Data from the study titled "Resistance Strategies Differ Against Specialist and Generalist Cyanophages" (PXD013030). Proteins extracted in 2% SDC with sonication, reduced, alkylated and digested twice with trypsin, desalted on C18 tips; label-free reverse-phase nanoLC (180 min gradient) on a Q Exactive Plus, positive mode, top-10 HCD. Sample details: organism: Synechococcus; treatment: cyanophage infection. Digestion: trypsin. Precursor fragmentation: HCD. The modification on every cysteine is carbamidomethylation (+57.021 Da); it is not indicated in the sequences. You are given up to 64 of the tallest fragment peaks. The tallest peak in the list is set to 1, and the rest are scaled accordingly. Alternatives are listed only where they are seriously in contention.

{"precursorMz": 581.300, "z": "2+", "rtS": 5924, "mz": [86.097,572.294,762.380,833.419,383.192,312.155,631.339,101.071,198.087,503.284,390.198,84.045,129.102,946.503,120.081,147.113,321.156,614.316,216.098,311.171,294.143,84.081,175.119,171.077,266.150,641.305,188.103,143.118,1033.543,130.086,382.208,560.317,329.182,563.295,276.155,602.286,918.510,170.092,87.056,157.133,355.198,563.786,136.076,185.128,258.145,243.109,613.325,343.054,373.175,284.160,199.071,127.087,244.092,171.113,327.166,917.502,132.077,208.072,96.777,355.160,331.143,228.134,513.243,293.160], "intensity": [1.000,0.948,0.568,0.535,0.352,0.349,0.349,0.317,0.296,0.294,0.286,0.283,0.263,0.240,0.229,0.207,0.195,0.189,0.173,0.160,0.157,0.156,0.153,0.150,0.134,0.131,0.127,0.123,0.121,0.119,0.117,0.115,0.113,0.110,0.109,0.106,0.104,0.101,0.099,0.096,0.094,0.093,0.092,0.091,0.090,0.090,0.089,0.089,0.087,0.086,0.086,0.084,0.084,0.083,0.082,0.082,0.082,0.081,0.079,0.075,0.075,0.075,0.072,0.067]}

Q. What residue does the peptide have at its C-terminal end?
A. It is lysine (K).

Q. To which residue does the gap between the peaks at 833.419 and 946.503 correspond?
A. Observed difference: 113.084. Matching residue: leucine or isoleucine (L/I). Residue mass: 113.084.

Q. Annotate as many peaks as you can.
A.
147.11	y1 +K
276.16	y2 +E
390.20	y3 +N
503.28	y4 +L
631.34	y5 +Q
762.38	y6 +M
833.42	y7 +A
946.50	y8 +L
1033.54	y9 +S
216.10	b2 +QS
329.18	b3 +L
129.10	y1-H2O
130.09	y1-NH3
258.15	y2-H2O
373.18	y3-NH3
613.33	y5-H2O
614.32	y5-NH3
198.09	b2-H2O
199.07	b2-NH3
311.17	b3-H2O
312.16	b3-NH3
382.21	b4-H2O
383.19	b4-NH3
513.24	b5-H2O
641.31	b6-H2O
101.07	a1
188.10	a2
572.29	precursor-H2O^2
157.13	internal LA-CO
185.13	internal LA
228.13	internal LN
244.09	internal NE
331.14	internal AMQ
84.05	Imm-E-H2O
84.08	Imm-K-NH3
86.10	Imm-L/I
87.06	Imm-N

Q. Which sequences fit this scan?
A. QSLAMQLNEK
ID confidence: near certain

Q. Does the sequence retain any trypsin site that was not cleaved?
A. None were missed.

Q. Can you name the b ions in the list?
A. b2 and b3.

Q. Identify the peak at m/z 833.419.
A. The identity of the m/z 833.419 peak is y7: the last 7 residues (AMQLNEK), charge 1+.

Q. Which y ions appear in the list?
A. y1, y2, y3, y4, y5, y6, y7, y8 and y9.